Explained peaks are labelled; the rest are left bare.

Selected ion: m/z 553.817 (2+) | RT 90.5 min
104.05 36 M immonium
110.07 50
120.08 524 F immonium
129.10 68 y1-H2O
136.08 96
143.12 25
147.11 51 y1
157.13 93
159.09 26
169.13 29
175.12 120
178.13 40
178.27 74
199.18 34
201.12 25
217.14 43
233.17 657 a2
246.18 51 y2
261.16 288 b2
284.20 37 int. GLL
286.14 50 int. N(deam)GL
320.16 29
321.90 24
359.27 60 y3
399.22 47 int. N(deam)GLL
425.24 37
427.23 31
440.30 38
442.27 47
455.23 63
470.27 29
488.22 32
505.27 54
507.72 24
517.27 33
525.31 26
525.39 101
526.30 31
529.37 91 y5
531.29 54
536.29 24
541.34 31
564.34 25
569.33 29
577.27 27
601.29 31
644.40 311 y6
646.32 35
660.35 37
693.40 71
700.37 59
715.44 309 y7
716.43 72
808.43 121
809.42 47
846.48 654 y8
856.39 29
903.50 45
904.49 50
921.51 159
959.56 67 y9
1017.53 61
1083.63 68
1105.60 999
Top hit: FLMAN(deam)GLLVK (99%)
Modifications: deamidation on N5 | Molecular formula: C52H87N11O13S | Theoretical neutral mass: 1105.6206 Da | Bond coverage: 8 of 9 | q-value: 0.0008 | Observed mass: 1105.619 Da | Order not shown by the fragments: G6-L7

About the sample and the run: Conditions of this sample: organism: Cuerna striata; material: spermatostyles (pooled from several males); extract: SDS-PAGE gel slice, in-gel tryptic digest; fraction: gel slice 3. Proteins were cut into peptides with trypsin. MS instrument: Orbitrap Fusion Lumos.